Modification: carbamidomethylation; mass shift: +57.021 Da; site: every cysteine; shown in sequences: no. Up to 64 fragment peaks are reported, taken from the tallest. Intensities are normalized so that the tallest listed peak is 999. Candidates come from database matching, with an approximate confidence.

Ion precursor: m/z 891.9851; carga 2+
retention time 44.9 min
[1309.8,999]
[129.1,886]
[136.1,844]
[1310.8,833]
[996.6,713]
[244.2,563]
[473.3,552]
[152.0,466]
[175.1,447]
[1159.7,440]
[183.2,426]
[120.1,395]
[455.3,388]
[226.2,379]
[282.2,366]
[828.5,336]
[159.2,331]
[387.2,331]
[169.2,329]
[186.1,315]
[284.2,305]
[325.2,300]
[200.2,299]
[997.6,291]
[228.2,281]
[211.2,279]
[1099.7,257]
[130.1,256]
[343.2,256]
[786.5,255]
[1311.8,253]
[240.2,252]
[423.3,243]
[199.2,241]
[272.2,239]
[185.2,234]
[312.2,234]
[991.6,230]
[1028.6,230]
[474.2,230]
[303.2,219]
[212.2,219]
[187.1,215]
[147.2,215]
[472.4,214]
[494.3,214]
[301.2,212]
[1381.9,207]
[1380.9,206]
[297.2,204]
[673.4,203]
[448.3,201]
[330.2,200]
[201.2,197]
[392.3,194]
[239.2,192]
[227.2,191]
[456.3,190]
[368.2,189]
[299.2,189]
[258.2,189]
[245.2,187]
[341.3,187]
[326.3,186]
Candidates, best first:
#1 SADKAPLAAEAMGIIAPR isolated at M+1, high, 90%
Formula: C77H132N22O24S
Theoretical neutral mass: 1780.9506 Da
Backbone bonds with an ion: 9 of 17
Residues the ladder does not order: S1-A2, D3-K4, P6-L7, A9-E10, A11-I15
What each peak is:
ion	m/z
y13	1309.8
y13 M+1	1310.8
b5	473.3
y1	175.1
b5-H2O	455.3
y8	828.5
b2	159.2
y3-H2O	325.2
y11	1099.7
y3	343.2
y2	272.2
y10	1028.6
b5 M+1	474.2
y14 M+1	1381.9
y14	1380.9

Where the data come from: Species: Escherichia coli. Clinical Escherichia coli and Klebsiella pneumoniae isolates were profiled by whole genome sequencing, broth microdilution susceptibility testing and shotgun proteomics to see which antimicrobial resistance proteins can be detected by LC-MS/MS and explain resistance to beta-lactams, aminoglycosides and fluoroquinolones. Protein abundances, including porins, were compared between resistant and susceptible isolates. Sample conditions: material: cell pellet; medium: Mueller-Hinton II broth; time: overnight culture. The protease here was trypsin. The fragmentation method was HCD, and the measurements were made on Orbitrap Fusion Lumos. Low-resolution MS/MS; allow 0.5 m/z on fragment masses.